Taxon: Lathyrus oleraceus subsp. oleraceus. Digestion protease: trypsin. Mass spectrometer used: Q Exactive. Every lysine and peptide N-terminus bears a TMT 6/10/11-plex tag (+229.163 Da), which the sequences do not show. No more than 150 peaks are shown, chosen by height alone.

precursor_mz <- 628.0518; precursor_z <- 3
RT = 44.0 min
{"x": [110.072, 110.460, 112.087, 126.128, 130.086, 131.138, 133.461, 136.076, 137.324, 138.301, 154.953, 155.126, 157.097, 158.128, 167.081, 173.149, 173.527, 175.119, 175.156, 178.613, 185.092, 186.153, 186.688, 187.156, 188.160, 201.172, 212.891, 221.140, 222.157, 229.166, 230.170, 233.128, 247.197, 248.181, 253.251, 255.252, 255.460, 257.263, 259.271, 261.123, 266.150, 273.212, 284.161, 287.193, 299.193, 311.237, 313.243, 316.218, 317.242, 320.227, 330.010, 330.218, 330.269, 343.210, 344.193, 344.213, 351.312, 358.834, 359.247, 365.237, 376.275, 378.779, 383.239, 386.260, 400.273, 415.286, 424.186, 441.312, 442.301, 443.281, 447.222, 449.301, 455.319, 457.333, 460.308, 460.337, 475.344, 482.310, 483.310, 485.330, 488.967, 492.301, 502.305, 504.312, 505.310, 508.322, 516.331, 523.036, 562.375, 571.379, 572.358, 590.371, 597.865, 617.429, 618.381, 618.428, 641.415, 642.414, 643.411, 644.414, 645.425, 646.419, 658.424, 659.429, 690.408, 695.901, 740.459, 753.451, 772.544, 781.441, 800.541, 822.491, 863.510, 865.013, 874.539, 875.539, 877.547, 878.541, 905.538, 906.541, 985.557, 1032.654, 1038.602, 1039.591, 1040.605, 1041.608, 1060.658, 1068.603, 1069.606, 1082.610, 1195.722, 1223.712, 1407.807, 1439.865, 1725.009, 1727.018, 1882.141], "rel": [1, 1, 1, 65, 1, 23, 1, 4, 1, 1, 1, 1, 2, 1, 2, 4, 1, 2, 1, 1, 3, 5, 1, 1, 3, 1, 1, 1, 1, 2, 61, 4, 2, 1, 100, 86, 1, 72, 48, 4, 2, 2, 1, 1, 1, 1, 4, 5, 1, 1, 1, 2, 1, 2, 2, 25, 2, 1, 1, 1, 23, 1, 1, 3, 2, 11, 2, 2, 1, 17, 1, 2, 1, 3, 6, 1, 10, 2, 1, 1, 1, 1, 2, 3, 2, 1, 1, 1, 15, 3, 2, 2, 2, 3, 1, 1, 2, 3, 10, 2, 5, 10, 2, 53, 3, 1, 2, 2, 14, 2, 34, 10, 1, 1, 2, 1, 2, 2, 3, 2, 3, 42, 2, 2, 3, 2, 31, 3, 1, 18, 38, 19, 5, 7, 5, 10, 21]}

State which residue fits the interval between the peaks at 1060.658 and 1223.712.
Gap of 163.054 observed, consistent with residue mass 163.063 for tyrosine (Y).

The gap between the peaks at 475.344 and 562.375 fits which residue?
The gap equals 87.031 and corresponds to serine (S), which has a residue mass of 87.032.

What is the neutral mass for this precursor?
1881.134 Da, calculated as (m/z − 1.00728) × 3.

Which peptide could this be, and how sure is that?
NVKPYYPSVK
Reliability: almost certain, 99%

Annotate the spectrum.
126.128 reporter, 131.138 reporter, 136.076 imm(Y), 230.170 tag ion, 266.150 PSV-H2O internal, 284.161 PSV internal, 316.218 a1, 330.218 y4++, 344.213 b1, 359.247 y1-NH3, 376.275 y1, 415.286 a2, 424.186 PYY internal, 443.281 b2, 447.222 YPSV internal, 449.301 b4++, 457.333 y2-H2O, 475.344 y2, 562.375 y3, 618.381 KPY internal, 641.415 y4-H2O, 659.429 y4, 772.544 a3, 781.441 KPYY internal, 800.541 b3, 822.491 y5, 985.557 y6, 1032.654 a5, 1060.658 b5, 1082.610 y7, 1195.722 a6, 1223.712 b6, 1407.807 b8, 1439.865 y8, 1882.141 prec

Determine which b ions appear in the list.
b1, b2, b3, b4, b5, b6 and b8.